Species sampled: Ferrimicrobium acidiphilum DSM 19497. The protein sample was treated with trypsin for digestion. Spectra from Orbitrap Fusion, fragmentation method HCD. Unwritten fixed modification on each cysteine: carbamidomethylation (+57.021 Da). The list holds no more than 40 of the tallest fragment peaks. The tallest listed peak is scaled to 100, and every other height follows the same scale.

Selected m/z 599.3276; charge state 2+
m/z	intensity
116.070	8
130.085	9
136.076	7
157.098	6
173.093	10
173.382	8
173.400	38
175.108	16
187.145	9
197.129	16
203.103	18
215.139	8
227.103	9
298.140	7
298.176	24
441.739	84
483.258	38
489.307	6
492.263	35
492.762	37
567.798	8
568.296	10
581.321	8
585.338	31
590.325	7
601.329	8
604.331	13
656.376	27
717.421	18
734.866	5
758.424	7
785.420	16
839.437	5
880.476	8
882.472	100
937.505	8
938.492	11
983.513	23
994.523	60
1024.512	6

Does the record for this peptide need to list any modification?
The answer is no.

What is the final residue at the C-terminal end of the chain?
Arginine, written R.

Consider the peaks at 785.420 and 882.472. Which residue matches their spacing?
Observed difference: 97.052. Matching residue: proline (P). Residue mass: 97.053.

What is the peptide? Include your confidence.
LTTPEAPEIAR
Reliability: 99%
Also possible: none

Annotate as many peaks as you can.
175.108 (int(TT-CO)), 187.145 (a2), 197.129 (b2-H2O), 203.103 (int(TT)), 215.139 (b2), 227.103 (int(PE)), 298.140 (int(PEA)), 298.176 (b3-H2O), 441.739 (y8++), 483.258 (y9-H2O++), 492.263 (y9++), 492.762 (y9++ iso1), 585.338 (y5), 590.325 (precursor-H2O++), 656.376 (y6), 785.420 (y7), 882.472 (y8), 983.513 (y9)

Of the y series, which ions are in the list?
y5, y6, y7, y8 and y9.